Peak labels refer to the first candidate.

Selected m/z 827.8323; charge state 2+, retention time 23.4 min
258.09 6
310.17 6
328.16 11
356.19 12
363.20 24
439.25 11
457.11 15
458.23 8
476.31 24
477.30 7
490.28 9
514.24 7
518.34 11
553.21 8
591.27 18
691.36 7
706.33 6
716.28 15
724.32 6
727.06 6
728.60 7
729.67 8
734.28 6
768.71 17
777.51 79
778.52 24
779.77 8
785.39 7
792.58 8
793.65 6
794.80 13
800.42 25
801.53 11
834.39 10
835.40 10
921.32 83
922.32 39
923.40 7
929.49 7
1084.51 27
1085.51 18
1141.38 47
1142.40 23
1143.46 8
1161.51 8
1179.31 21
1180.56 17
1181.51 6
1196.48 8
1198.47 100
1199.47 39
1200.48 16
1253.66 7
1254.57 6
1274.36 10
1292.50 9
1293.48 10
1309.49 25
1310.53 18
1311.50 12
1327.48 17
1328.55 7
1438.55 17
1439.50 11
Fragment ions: 363.20 y3, 476.31 y4, 591.27 y5, 834.39 y6, 921.32 y7, 1084.51 y8, 1141.38 y9, 1198.47 y10, 1327.48 y11, 728.60 y12 2+, 777.51 y13 2+, 328.16 b3, 457.11 b4, 514.24 b5, 734.28 b7, 1179.31 b10, 1292.50 b11, 258.09 y2-H2O, 1309.49 y11-H2O, 1438.55 y12-H2O, 310.17 b3-H2O, 439.25 b4-H2O, 553.21 b6-H2O, 716.28 b7-H2O, 1274.36 b11-H2O, 706.33 a7, 477.30 y4 13C, 922.32 y7 13C, 1085.51 y8 13C, 1142.40 y9 13C, 1199.47 y10 13C, 1310.53 y11-H2O 13C, 1328.55 y11 13C
Proposed peptides:
- TPEEGGYSY[Phospho]DISEK - high, 99%
Chemical formula: C68H100N15O31P
Error: +3.2 ppm
Share of listed intensity explained: 70%
Cleavages seen: 11 of 13
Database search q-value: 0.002
From protein: Microtubule-associated protein 1B (MAP1B, P46821)
Protein positions: 1949-1962
Protein's organism: Homo sapiens
Measured neutral mass: 1653.650 Da
Order not shown by the fragments: S12-K14

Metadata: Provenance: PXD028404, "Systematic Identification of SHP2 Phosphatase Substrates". Material from Homo sapiens was analysed. Experimental condition: strain: HEK293 SHP2 knockout; material: cells; genotype: SHP2 C459S/D425A substrate-trapping mutant; treatment: EGF; extract: SHP2 substrate-trap immunoprecipitation, PolyMAC phosphopeptide enrichment. Proteolysis: trypsin. MS instrument: LTQ Orbitrap Velos | fragmentation: CID. MS2 resolution: low (0.5 m/z tolerance).